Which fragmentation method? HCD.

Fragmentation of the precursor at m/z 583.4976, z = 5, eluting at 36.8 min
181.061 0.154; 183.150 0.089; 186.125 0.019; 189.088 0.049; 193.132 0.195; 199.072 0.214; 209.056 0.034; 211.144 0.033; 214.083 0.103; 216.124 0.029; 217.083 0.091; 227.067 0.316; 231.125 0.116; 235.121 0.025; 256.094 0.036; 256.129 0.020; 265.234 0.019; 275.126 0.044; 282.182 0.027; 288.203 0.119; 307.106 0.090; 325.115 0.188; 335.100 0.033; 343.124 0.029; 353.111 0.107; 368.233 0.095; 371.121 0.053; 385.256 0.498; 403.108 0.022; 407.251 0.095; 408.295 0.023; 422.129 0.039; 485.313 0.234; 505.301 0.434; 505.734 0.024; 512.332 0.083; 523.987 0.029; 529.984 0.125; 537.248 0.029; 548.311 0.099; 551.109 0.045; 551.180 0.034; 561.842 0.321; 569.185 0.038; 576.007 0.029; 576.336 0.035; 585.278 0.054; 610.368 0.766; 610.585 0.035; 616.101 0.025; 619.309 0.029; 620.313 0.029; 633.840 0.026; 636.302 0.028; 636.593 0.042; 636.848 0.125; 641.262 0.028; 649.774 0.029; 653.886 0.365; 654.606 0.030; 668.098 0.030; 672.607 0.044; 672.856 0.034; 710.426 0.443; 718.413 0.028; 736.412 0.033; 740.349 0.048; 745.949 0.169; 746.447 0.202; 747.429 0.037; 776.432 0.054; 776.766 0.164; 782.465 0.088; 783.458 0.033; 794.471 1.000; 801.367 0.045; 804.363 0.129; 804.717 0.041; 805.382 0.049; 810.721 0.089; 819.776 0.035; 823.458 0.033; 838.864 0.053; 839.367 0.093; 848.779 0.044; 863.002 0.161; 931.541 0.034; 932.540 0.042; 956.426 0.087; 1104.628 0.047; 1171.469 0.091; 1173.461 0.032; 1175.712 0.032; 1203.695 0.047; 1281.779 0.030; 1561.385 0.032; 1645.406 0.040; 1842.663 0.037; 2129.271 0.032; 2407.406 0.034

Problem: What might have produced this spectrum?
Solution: {"[-17.0265]-QDGSSESSYKHHPALSPIARGPSGVPLR": "99%"}

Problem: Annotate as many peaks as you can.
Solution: 183.150 = int. PI-CO, 189.088 = int. SE-CO, 193.132 = y3++, 199.072 = a2, 209.056 = b2-H2O, 211.144 = int. PI, 217.083 = int. SE, 227.067 = b2, 235.121 = int. HP, 256.094 = a3, 275.126 = int. HH, 282.182 = int. PAL, 288.203 = y2, 343.124 = a4, 353.111 = b4-H2O, 368.233 = y3-NH3, 371.121 = b4, 385.256 = y3, 407.251 = y12+++, 505.301 = y10++, 529.984 = y16+++, 561.842 = y11++, 569.185 = b6-H2O, 610.368 = y12++, 653.886 = y13++, 710.426 = y14++, 718.413 = y20+++, 745.949 = y15++, 746.447 = y15++ 13C, 747.429 = y21+++, 776.432 = y22+++, 782.465 = y8, 794.471 = y16++, 804.363 = b15++, 810.721 = b24+++, 838.864 = b16-H2O++, 839.367 = b16-NH3++, 863.002 = y17++, 931.541 = y18++, 1171.469 = b11-H2O

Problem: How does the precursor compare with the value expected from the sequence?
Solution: Computed m/z 583.4979, giving -0.4 ppm error.